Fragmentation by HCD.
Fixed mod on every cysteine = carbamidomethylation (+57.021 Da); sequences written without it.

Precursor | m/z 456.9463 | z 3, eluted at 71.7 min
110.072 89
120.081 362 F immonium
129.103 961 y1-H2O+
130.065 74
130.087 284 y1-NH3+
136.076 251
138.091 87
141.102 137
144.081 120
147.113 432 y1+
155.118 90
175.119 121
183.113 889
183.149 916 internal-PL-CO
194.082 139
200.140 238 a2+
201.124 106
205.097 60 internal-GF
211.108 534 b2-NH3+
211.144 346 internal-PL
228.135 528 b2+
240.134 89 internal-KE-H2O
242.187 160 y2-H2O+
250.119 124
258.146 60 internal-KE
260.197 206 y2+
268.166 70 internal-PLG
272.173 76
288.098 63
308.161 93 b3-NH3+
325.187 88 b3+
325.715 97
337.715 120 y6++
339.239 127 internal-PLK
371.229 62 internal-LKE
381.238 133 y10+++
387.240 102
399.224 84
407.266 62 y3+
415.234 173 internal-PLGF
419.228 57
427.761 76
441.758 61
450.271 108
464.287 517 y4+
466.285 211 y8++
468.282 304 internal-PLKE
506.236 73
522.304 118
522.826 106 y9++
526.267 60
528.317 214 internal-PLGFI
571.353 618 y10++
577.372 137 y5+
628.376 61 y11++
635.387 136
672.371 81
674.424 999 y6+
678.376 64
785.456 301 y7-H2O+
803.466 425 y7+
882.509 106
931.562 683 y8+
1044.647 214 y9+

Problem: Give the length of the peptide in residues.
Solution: The peptide is 12 residues long.

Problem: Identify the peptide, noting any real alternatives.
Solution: LNPLKEPLGFIK
Est. probability: 99%